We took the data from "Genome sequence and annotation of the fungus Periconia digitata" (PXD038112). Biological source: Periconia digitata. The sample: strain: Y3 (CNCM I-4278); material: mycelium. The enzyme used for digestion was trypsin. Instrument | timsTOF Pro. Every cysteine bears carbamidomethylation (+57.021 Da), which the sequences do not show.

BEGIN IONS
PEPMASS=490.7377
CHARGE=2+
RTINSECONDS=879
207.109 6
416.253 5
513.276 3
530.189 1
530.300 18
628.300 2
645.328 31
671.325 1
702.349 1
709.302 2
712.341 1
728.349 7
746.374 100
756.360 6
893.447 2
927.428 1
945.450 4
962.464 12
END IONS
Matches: {"SFTDNGLAR": "high, 99%"}
Molecular formula: C41H65N13O15
Monoisotopic mass: 979.4723 Da
Explained intensity: 79%
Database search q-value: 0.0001
Protein: FAD-binding PCMH-type domain-containing protein (PDIGIT_LOCUS2715, A0A9W4XFE0)
Protein positions: 388-396
Protein's organism: Periconia digitata
Stretches of unproven order: N5-R9
Identified fragments: 207.109: a(2); 513.276: y(5)-NH3; 530.300: y(5); 628.300: y(6)-NH3; 645.328: y(6); 746.374: y(7); 893.447: y(8)